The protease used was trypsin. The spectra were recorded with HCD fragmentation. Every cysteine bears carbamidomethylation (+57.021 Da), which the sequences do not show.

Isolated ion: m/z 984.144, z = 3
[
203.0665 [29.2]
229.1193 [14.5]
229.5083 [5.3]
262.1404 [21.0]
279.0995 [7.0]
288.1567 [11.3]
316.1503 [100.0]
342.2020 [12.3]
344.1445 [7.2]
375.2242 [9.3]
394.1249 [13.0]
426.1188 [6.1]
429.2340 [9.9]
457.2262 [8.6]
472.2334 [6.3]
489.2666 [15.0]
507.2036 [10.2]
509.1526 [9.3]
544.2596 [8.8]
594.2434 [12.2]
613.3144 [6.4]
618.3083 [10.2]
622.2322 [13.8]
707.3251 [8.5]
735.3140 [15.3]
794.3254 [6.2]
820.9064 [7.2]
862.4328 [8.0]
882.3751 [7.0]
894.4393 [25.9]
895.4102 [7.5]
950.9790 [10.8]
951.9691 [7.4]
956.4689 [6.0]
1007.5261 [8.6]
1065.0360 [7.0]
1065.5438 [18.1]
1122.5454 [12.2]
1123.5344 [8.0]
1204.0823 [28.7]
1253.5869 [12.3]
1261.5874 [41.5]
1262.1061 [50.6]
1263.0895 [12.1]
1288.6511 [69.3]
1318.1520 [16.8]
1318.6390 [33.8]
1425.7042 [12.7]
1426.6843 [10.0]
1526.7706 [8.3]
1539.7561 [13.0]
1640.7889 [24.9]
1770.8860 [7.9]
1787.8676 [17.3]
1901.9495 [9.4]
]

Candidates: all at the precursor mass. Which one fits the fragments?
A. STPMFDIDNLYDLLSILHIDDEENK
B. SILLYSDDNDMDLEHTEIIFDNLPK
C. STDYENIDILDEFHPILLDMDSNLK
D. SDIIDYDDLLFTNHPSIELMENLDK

Select D (SDIIDYDDLLFTNHPSIELMENLDK).

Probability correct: 99%
Assigned peaks:
- 203.0665: b_2
- 229.1193: DI internal
- 262.1404: y_2
- 279.0995: DY internal
- 288.1567: a_3
- 316.1503: b_3
- 342.2020: DII internal
- 344.1445: DDL internal
- 375.2242: y_3
- 394.1249: DYD internal
- 429.2340: b_4
- 457.2262: DIID internal
- 472.2334: y_4-NH3
- 489.2666: y_4
- 509.1526: DYDD internal
- 544.2596: b_5
- 618.3083: y_5
- 707.3251: b_6
- 820.9064: y_14 2+
- 862.4328: y_7
- 894.4393: y_15 2+
- 950.9790: y_16 2+
- 1007.5261: y_17 2+
- 1065.0360: y_18 2+
- 1122.5454: y_19 2+
- 1204.0823: y_20 2+
- 1261.5874: y_21 2+
- 1288.6511: y_11
- 1318.1520: y_22 2+
- 1425.7042: y_12
- 1539.7561: y_13
- 1640.7889: y_14
- 1787.8676: y_15